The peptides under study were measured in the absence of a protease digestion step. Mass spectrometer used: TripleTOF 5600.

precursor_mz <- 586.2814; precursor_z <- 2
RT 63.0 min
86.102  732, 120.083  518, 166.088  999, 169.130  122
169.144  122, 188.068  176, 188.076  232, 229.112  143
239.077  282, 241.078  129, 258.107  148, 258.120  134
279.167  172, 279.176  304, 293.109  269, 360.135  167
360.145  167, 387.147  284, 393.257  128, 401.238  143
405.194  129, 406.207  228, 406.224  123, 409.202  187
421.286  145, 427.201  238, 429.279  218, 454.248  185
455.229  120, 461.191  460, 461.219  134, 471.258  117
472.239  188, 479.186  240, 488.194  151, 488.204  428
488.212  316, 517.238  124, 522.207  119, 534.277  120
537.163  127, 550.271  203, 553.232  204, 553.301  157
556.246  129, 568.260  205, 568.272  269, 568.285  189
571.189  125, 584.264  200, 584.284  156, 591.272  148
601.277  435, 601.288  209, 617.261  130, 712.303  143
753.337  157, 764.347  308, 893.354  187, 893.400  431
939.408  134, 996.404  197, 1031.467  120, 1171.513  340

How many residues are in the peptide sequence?
Residues: 9.

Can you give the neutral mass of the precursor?
1170.548 Da, calculated as (m/z − 1.00728) × 2.

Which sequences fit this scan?
TEEQIYELF (very high, 99%)

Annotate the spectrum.
y1	166.088
y2	279.167
b3	360.145
b4	488.194
b5	601.288
b6	764.347
b7	893.400
b5-NH3	584.264
imm. F	120.083

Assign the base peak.
Peak at m/z 166.088, assigned y1: the last residue (F), charge 1+.